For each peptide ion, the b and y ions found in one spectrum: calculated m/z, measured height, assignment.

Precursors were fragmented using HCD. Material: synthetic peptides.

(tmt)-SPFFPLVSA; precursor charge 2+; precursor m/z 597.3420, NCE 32
177.087 21 y2
276.155 5 y3
317.202 5 b1
486.292 4 y5
561.323 22 b3
708.392 100 b4
805.445 4 b5
918.529 45 b6
1017.597 6 b7

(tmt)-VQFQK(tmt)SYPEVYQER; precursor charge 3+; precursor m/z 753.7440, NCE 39
175.119 100 y1
298.145 2 y4++
304.162 13 y2
329.239 75 b1
432.220 12 y3
457.297 66 b2
460.727 2 y7++
588.861 59 b6++
595.283 18 y4
604.366 19 b3
670.392 68 b7++
694.352 44 y5
718.919 3 b8++
732.424 25 b4
764.404 11 y10++
783.440 88 b9++
823.394 9 y6
828.433 10 y11++
832.974 30 b10++
901.967 16 y12++
914.506 11 b11++
920.447 66 y7
965.997 20 y13++
978.535 7 b12++
1043.057 13 b13++
1083.510 18 y8
1170.543 21 y9

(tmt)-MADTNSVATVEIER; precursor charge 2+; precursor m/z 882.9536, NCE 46
175.119 100 y1
304.162 12 y2
361.211 47 b1
417.246 22 y3
432.248 20 b2
546.288 8 y4
547.275 71 b3
645.357 5 y5
648.322 22 b4
746.404 4 y6
762.365 34 b5
817.441 4 y7
849.397 38 b6
916.510 3 y8
948.466 7 b7
1003.542 3 y9
1019.503 6 b8
1117.585 1 y10
1120.551 1 b9
1218.632 6 y11
1219.619 4 b10